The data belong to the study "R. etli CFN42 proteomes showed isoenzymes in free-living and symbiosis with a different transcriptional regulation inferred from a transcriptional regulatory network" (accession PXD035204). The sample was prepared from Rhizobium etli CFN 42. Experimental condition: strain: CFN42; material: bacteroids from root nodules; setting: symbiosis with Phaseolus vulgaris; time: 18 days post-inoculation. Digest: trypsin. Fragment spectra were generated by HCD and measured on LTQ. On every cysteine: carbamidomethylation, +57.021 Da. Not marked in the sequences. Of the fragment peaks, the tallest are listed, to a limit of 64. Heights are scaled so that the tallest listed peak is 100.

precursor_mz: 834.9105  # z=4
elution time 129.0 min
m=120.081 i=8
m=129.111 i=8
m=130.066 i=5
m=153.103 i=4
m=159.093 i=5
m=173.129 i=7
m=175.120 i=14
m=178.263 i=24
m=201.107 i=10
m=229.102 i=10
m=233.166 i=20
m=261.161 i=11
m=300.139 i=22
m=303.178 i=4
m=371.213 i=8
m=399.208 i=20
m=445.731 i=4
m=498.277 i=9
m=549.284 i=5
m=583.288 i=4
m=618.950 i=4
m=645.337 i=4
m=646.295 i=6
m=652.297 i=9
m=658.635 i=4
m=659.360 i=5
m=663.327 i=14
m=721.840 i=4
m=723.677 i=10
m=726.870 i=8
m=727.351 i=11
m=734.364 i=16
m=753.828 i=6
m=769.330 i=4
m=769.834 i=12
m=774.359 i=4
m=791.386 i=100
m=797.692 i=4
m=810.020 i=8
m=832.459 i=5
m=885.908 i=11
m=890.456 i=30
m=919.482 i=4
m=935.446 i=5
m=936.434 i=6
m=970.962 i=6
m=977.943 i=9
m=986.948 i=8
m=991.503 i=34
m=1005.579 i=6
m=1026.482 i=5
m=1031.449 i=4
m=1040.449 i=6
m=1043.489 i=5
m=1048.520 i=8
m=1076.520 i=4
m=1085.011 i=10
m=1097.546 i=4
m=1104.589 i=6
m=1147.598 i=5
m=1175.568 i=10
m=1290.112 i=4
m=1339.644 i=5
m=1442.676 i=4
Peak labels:
- 120.081: imm. F
- 175.120: y1
- 201.107: int. PM-CO
- 229.102: int. PM
- 233.166: a2
- 261.161: b2
- 300.139: int. PMA
- 399.208: int. PMAV
- 445.731: y8^2
- 498.277: int. PMAVV
- 549.284: y4
- 645.337: y12-NH3^2
- 646.295: y5-NH3
- 659.360: b6
- 663.327: y5
- 734.364: y6
- 774.359: y7-NH3
- 791.386: y7
- 890.456: y8
- 991.503: y9
- 1104.589: y10
- 1175.568: y22^2
- 1290.112: y25^2
- 1339.644: y26^2
Proposed peptide: IFPMAVVGGDPQSVHHGGEDTTLTVGANCTIR
How sure: very likely, 90%
Formula: C142H226N42O47S2
Intensity explained: 58%
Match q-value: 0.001
Protein: Acyl-[acyl-carrier-protein]--UDP-N-acetylglucosamine O-acyltransferase (lpxA, Q2K8X7)
Position in protein: 64-95
Species: Rhizobium etli
Neutral mass: 3335.613 Da
Stretches of unproven order: I1-F2, P3-V6, G8-D10, P11-T22, C29-I31